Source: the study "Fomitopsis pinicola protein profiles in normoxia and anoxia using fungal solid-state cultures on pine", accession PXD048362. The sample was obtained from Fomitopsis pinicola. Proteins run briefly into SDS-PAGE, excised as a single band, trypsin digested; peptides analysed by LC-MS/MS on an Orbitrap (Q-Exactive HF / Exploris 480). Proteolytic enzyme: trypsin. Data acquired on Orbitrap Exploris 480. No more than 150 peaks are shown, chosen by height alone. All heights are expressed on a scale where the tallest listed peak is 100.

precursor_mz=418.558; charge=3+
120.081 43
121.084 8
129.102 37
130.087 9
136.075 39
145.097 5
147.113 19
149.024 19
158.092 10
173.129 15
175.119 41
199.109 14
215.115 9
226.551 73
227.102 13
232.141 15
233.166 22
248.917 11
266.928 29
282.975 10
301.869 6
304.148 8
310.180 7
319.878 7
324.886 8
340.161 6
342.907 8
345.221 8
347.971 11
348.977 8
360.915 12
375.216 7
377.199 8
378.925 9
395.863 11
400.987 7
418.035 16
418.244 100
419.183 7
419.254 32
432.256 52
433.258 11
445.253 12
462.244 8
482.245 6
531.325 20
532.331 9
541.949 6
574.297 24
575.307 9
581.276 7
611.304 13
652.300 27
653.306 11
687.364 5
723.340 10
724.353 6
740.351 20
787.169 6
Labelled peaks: y1 +R at 175.119, y2 +G at 232.141, y3 +I at 345.221, y4 +S at 432.256, y5 +V at 531.325, b5 at 581.276, b6 +A at 652.300, b7 +A at 723.340, y1-NH3 at 158.092, y2-NH3 at 215.115, a2 at 173.129, y4 13C at 433.258, y5 13C at 532.331, b6 13C at 653.306
Top hit: SLHENAAVSIGR
Conf.: 99%
Calculated monoisotopic mass: 1252.6524 Da; Explained intensity: 25%; Bond coverage: 7 of 11; Order not fixed by the main ion series: S1-N5